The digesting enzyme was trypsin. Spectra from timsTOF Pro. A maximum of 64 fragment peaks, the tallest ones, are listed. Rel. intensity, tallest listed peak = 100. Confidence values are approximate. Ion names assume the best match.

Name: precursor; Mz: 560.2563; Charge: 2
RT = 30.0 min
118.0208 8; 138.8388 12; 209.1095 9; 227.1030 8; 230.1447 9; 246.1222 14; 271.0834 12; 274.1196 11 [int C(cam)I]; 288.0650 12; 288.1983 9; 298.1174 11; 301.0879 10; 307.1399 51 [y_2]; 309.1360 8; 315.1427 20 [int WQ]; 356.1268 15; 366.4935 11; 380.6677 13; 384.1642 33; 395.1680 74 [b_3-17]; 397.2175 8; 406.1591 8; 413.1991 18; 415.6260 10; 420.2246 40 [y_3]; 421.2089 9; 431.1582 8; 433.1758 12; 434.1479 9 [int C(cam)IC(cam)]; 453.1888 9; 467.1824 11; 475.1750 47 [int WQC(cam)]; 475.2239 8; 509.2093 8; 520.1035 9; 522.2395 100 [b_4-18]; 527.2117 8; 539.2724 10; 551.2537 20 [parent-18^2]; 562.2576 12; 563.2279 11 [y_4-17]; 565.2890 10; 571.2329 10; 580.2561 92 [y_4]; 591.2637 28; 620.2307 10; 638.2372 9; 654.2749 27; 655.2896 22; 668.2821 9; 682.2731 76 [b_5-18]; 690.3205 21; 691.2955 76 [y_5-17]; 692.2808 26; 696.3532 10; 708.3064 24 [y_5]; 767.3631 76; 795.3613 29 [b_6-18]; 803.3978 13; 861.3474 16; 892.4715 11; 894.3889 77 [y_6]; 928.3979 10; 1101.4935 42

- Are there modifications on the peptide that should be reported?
  Yes, it has carbamidomethylation on C5 and carbamidomethylation on C7.

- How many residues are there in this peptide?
  8 residues long.

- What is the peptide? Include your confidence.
  QPWQC(cam)IC(cam)K, confident

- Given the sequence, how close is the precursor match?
  Calculated m/z: 560.2573; error: -1.9 ppm.